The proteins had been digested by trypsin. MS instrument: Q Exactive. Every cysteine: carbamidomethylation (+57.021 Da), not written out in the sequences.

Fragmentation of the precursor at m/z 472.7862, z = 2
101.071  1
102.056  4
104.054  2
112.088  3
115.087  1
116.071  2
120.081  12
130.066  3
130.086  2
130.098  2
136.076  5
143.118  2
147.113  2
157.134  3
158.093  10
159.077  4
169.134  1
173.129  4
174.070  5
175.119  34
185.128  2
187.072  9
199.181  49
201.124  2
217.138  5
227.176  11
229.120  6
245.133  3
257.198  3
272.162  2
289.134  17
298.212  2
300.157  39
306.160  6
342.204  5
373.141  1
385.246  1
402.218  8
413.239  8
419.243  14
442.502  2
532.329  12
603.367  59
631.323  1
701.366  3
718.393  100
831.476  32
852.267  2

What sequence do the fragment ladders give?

Given a precursor m/z of 472.7862 and a charge of 2+, the neutral mass equals 943.558 Da.

Beginning at water plus a proton (19.018), read the y ions from the C-terminus:
y1 175.119: +156.101 = R
y2 306.160: +131.041 = M
y3 419.243: +113.083 = L/I
y4 532.329: +113.086 = L/I
y5 603.367: +71.038 = A
y6 718.393: +115.026 = D
y7 831.476: +113.083 = L/I
How far from the last y ion to MH+? 113.09 = L/I

Beginning at a proton (1.007), read the b ions from the N-terminus:
b2 227.176: +226.169 = tentatively L/I + L/I
b3 342.204: +115.028 = D
b4 413.239: +71.035 = A

The matched sequence, ILDALIMR, has a theoretical mass of 943.552 Da. The steps do not tell L from I, so the letters chosen there are not shown by the ladders.

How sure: high
Ions assigned:
718.393	y6
603.367	y5
199.181	a2
300.157	int(LDA)
175.119	y1
831.476	y7
289.134	y2-NH3
419.243	y3
532.329	y4
227.176	b2
158.093	y1-NH3
187.072	int(DA)
413.239	b4
402.218	y3-NH3
229.120	int(LD)
306.160	y2
342.204	b3
217.138	int(IM-CO)
159.077	int(DA-CO)
112.088	imm(R-NH3)
157.134	int(AL-CO)
701.366	y6-NH3
245.133	int(IM)
104.054	imm(M)
201.124	int(LD-CO)
185.128	int(AL)
298.212	int(ALI)
385.246	a4